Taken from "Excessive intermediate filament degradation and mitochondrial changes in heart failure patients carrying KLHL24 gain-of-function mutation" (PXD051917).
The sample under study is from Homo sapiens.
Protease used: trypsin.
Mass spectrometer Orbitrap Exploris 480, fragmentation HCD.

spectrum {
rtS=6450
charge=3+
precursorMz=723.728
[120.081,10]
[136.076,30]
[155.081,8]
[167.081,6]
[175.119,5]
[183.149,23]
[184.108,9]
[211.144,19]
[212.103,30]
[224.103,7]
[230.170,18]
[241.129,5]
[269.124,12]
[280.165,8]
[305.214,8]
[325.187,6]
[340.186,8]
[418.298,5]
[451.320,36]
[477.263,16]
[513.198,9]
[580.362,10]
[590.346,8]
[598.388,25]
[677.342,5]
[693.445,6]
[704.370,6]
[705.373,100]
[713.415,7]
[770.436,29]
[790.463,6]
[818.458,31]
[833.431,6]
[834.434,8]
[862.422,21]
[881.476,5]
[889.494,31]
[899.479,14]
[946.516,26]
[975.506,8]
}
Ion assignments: y1 451.320 | y2 598.388 | y3 713.415 | y4 770.436 | y5 899.479 | b2 477.263 | b3 590.346 | b4 705.373 | b5 818.458 | b6 889.494 | b7 946.516 | y5-H2O 881.476 | a5 790.463 | internal GP 155.081 | internal PN-CO 184.108 | internal PN 212.103 | internal GPN 269.124 | internal PNL 325.187 | immonium F 120.081 | cleaved tag 305.214
Hits:
  [TMTpro]-GDLDIAGPNLEGDFK[TMTpro] (99%)
Formula: C84[13C]14H155N19[15N]4O31 | Intensity explained: 66% | Cleavages seen: 11 of 14 | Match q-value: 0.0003 | Protein match: Neuroblast differentiation-associated protein AHNAK (AHNAK, Q09666) | Position in protein: 3431-3445 | Organism: Homo sapiens | Order not shown by the fragments: G1-D2, P8-L10